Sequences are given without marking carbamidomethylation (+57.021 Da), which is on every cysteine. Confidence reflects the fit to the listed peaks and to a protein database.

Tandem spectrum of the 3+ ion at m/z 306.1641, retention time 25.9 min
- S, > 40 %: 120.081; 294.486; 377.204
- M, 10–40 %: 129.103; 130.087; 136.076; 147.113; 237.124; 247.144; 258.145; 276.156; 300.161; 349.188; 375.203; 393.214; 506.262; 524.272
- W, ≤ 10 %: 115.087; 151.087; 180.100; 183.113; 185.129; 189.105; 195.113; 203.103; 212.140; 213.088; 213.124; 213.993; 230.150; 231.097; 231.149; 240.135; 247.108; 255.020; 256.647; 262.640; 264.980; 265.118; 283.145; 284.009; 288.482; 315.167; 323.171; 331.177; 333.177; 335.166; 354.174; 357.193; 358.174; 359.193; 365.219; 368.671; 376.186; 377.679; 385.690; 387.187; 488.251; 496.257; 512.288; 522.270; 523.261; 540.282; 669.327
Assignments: 120.081 [F immonium], 129.103 [y1-18], 130.087 [y1-17], 136.076 [Y immonium], 147.113 [y1], 180.100 [y3-18(2+)], 189.105 [y3(2+)], 203.103 [internal TE-28], 212.140 [b2-18], 213.088 [internal TE-18], 213.124 [b2-17], 230.150 [b2], 231.097 [internal TE], 237.124 [internal TY-28], 247.108 [internal TY-18], 258.145 [y2-18], 262.640 [y4(2+)], 265.118 [internal TY], 276.156 [y2], 300.161 [precursor-18(3+)], 335.166 [y5-18(2+)], 359.193 [y3-18], 365.219 [a3], 375.203 [b3-18], 376.186 [b3-17], 377.204 [y3], 385.690 [b6(2+)], 393.214 [b3], 506.262 [y4-18], 512.288 [a4], 522.270 [b4-18], 523.261 [b4-17], 524.272 [y4], 540.282 [b4], 669.327 [y5-18]
First choice: KTYFTEK, 0.98
Modifications: none
Elemental formula: C43H65N9O13
Theoretical neutral mass: 915.4702 Da
Precursor mass error: +0.3 ppm
Explained intensity: 71%
Backbone bonds with an ion: 5 of 6
Protein match: Neuronal calcium sensor 1 (NCS1, P62166)
Location: 19-25
Species: Homo sapiens
Neutral mass: 915.470 Da
Order taken from the database: K1-T2

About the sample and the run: This sample is of Homo sapiens origin. Digestion enzyme: trypsin. The spectra were recorded with HCD fragmentation.